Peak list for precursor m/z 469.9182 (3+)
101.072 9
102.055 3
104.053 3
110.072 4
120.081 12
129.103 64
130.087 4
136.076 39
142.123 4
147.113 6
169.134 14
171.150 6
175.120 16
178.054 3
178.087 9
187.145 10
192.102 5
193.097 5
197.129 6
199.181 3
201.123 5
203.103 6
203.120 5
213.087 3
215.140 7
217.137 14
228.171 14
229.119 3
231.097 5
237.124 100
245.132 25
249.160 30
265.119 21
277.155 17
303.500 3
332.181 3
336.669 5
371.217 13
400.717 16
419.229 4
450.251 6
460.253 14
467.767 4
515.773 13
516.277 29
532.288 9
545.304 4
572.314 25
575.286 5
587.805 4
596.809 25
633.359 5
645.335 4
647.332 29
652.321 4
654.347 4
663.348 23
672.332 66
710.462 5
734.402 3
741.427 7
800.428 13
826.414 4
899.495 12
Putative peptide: TYLMVKPDGVER
Est. probability: 99%
PTMs: none; Formula: C62H102N16O19S; Intensity explained: 56%; Bond coverage: 7 of 11; Neutral mass: 1406.733 Da; Residues the ladder does not order: T1-Y2, P7-D8, G9-E11
Matched peaks: [(175.120, "y1"), (460.253, "y4"), (672.332, "y6"), (336.669, "y6(2+)"), (800.428, "y7"), (400.717, "y7(2+)"), (899.495, "y8"), (450.251, "y8(2+)"), (515.773, "y9(2+)"), (572.314, "y10(2+)"), (265.119, "b2"), (645.335, "y11-17(2+)"), (237.124, "a2"), (201.123, "int(VE-28)"), (213.087, "int(PD)"), (217.137, "int(LM-28)"), (228.171, "int(VK)"), (229.119, "int(VE)"), (245.132, "int(LM)"), (249.160, "int(YL-28)"), (277.155, "int(YL)"), (102.055, "Imm-E"), (104.053, "Imm-M"), (136.076, "Imm-Y")]

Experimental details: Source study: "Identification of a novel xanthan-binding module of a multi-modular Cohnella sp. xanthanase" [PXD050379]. Derived from Cohnella sp. Conditions of this sample: strain: 56 VKM B-36720; genome: JAZDQE000000000; material: culture supernatant (secretome); extract: in-gel tryptic digest. The digestion used trypsin. Spectra from Q Exactive HF, fragmentation method HCD.